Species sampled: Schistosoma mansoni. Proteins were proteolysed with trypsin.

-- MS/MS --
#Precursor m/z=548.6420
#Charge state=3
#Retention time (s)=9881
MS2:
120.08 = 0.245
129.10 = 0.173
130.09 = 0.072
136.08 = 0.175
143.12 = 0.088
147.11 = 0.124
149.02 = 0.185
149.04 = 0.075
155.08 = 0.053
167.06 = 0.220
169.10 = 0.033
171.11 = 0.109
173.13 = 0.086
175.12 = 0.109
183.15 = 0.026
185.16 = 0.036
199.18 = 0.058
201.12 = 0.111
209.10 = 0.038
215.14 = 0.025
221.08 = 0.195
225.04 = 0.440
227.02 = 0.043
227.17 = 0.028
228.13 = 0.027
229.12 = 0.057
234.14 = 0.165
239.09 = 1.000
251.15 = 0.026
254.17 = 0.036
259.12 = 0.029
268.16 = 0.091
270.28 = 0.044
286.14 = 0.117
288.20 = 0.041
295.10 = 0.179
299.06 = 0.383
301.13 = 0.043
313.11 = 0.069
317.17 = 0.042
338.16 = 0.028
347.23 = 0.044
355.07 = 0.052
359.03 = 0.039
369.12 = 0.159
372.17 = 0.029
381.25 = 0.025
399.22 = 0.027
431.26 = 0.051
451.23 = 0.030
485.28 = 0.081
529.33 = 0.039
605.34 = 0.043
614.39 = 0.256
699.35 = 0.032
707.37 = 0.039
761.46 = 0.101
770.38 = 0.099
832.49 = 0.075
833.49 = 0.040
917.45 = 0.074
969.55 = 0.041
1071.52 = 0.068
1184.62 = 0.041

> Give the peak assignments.
mz,ion
120.08,imm(F)
129.10,y1-H2O
130.09,y1-NH3
136.08,imm(Y)
143.12,a2
147.11,y1
171.11,b2
234.14,y2
268.16,int(PGL)
286.14,int(GLD)
347.23,y3
372.17,int(YHA)
381.25,int(PGLL)
399.22,b4
485.28,y9^2
614.39,y6
761.46,y7
832.49,y8
969.55,y9
1184.62,b11

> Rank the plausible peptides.
  LGLDLYHAFPGLLSK (firm, 99%)

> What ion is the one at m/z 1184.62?
At m/z 1184.62: b11, corresponding to the first 11 residues (LGLDLYHAFPG), charge 1+.

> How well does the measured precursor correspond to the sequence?
Computed m/z 548.6434, giving -2.5 ppm error.